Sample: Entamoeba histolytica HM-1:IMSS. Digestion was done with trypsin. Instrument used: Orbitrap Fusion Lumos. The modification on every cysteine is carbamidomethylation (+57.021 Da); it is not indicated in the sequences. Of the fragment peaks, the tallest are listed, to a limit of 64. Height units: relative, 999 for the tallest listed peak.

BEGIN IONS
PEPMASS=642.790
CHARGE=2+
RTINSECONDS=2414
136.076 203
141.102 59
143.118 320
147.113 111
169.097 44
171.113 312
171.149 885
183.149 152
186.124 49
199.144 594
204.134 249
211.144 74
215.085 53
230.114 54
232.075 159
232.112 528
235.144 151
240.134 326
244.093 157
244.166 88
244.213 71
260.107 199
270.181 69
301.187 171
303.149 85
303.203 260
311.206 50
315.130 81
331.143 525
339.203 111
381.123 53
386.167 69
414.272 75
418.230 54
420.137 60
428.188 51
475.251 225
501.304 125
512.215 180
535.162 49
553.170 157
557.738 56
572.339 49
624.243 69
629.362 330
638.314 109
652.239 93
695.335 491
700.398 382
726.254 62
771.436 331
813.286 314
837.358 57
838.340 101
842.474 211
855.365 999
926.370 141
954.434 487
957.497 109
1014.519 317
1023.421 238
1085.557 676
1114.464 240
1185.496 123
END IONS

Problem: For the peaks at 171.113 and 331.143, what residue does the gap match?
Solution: Here the gap is 160.030, a match for cysteine (C) with carbamidomethylation with its residue mass of 160.031.

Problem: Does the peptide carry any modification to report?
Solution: Nope.

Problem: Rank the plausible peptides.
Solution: VACVCGYGDVGK (0.99)

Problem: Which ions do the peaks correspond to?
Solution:
| m/z | ion |
|---|---|
| 855.365 | y8 |
| 331.143 | b3 |
| 695.335 | y7 |
| 954.434 | y9 |
| 143.118 | a2 |
| 171.113 | b2 |
| 303.203 | y3 |
| 204.134 | y2 |
| 1114.464 | y10 |
| 475.251 | y5 |
| 136.076 | immonium Y |
| 1185.496 | y11 |
| 147.113 | y1 |
| 638.314 | y6 |
| 838.340 | y8-NH3 |
| 303.149 | a3 |
| 420.137 | internal CVC |
| 837.358 | y8-H2O |
| 557.738 | y10^2 |
| 418.230 | y4 |
| 381.123 | internal CGY |
| 428.188 | y8^2 |
| 186.124 | y2-H2O |
Probably mixed in: VVAGDAAAGASLGPK/2 at m/z 642.35, with b2 199.144, y2 244.166, b3 270.181, y3 301.187, y4 414.272, y5 501.304, y6 572.339, y7 629.362, y8 700.398, y9 771.436, y10 842.474, y11 957.497, y12 1014.519, y13 1085.557